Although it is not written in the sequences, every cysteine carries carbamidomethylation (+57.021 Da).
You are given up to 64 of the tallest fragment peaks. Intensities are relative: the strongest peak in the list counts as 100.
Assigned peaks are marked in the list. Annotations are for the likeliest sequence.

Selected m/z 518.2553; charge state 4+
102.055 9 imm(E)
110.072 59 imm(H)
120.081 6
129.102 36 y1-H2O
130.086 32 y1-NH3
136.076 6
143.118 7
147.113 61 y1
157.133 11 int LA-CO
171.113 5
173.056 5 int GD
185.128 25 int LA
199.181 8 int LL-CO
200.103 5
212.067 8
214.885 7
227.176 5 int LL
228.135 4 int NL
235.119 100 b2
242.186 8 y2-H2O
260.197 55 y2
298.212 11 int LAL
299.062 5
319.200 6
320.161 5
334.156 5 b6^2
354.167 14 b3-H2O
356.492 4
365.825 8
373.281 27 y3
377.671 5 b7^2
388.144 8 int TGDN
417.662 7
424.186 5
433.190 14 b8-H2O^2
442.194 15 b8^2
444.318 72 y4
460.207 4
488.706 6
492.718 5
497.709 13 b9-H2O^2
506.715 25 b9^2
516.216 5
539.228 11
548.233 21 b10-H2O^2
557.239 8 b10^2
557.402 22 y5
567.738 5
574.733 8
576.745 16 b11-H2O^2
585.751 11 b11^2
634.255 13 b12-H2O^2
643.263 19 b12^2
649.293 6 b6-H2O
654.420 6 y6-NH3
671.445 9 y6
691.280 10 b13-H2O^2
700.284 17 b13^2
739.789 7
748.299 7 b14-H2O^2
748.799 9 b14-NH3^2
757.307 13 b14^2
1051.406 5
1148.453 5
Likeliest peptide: HPHTGHSEETGDNNLALLK
How sure: 99%
PTMs: none
Mass error: -0.3 ppm
Protein match: Vitamin K-dependent protein Z (proz.L, A0A1L8HH14)
Residues: 259-277
Neutral mass: 2068.992 Da

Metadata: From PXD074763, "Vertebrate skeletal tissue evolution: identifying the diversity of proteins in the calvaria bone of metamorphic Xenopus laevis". Organism(s): Xenopus laevis. Conditions of this sample: material: calvaria bone (frontoparietal); time: stage NF60 (metamorphic tadpole). Digestion protease: trypsin. Which instrument and fragmentation? Q Exactive HF-X and HCD.